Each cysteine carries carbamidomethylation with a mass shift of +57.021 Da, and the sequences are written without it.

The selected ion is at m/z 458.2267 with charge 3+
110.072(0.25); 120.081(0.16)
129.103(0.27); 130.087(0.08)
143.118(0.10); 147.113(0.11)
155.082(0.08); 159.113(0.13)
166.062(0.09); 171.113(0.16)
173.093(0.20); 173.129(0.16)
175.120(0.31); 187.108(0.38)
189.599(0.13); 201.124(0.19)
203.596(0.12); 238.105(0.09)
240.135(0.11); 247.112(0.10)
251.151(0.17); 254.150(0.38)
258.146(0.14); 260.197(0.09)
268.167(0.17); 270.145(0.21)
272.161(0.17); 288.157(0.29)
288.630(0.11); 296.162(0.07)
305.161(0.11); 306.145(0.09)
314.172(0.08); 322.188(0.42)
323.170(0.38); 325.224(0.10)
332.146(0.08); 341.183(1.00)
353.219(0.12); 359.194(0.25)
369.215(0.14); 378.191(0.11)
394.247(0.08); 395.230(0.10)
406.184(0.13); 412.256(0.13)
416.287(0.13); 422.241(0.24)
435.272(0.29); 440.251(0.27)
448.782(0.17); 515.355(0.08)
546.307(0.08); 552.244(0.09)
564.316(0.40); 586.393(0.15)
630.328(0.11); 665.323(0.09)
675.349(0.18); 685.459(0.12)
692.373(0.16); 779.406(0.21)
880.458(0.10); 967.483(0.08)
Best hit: PGNHSTSQEIFR, probability 99%
Modifications: none
Chemical formula: C58H89N19O20
Cleavages seen: 9 of 11
Source protein: Zinc finger protein 232 (ZNF232, Q9UNY5)
Residues: 68-79
Species: Homo sapiens
Measured neutral mass: 1371.658 Da
Order not fixed by the main ion series: P1-G2, N3-H4
Assigned peaks:
* 175.120 = y1
* 322.188 = y2
* 435.272 = y3
* 564.316 = y4
* 692.373 = y5
* 779.406 = y6
* 880.458 = y7
* 967.483 = y8
* 155.082 = b2
* 406.184 = b4
* 203.596 = b4(2+)
* 247.112 = b5(2+)
* 305.161 = y2-17
* 546.307 = y4-18
* 675.349 = y5-17
* 238.105 = b5-18(2+)
* 288.630 = b6-18(2+)
* 332.146 = b7-18(2+)
* 378.191 = a4
* 110.072 = H immonium
* 120.081 = F immonium

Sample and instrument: Sample species: Homo sapiens. The data were collected using HCD fragmentation.